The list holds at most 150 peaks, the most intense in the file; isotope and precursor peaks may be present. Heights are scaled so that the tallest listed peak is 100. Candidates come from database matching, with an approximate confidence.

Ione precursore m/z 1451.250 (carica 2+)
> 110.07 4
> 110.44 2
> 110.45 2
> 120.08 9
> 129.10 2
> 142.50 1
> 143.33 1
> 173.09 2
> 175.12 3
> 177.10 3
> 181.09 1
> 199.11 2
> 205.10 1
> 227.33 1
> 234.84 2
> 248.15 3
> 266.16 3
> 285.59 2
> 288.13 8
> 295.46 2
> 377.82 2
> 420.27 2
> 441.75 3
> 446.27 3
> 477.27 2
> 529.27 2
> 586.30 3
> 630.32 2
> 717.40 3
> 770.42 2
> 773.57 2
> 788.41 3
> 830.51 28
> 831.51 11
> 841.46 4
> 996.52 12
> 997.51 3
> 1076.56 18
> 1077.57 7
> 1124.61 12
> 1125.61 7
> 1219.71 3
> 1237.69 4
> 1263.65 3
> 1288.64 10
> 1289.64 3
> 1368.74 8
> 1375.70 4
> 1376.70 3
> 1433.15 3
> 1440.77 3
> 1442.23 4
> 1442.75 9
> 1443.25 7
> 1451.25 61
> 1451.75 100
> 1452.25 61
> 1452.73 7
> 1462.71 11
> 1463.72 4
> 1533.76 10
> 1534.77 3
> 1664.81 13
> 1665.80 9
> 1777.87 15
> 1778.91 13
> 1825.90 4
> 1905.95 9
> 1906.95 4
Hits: {"GFTAAGVLAAHKIMASSPDMDLATVSALR": 0.90}
Theoretical neutral mass: 2900.4888 Da; Explained intensity: 86%; Source protein: Pyrroline-5-carboxylate reductase 1, mitochondrial (PYCR1, P32322); Protein's organism: Homo sapiens; Order not fixed by the main ion series: G1-F2, T3-L8, A9-H11, P18-D19, M20-D21, L22-V25, S26-L28
Ion assignments: 110.07 = imm(H), 120.08 = imm(F), 173.09 = int. TA, 175.12 = y1, 177.10 = a2, 205.10 = b2, 266.16 = int. HK, 288.13 = b3-H2O, 446.27 = y4, 586.30 = b7-H2O, 717.40 = b8, 770.42 = b9-H2O, 830.51 = y8, 831.51 = y8 isotope, 841.46 = b10-H2O, 996.52 = b11, 1076.56 = y10, 1077.57 = y10 isotope, 1124.61 = b12, 1125.61 = b12 isotope, 1219.71 = b13-H2O, 1237.69 = b13, 1288.64 = y12, 1289.64 = y12 isotope, 1368.74 = b14, 1375.70 = y13, 1376.70 = y13 isotope, 1442.23 = precursor-H2O++, 1442.75 = precursor-NH3++, 1443.25 = precursor-NH3++ isotope, 1451.25 = precursor++, 1451.75 = precursor++ isotope, 1452.25 = precursor++ 2nd isotope, 1462.71 = y14, 1533.76 = y15, 1534.77 = y15 isotope, 1664.81 = y16, 1777.87 = y17, 1825.90 = b19, 1905.95 = y18, 1906.95 = y18 isotope

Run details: The origin of the sample is Homo sapiens. The protease used was trypsin. Fragmented by HCD.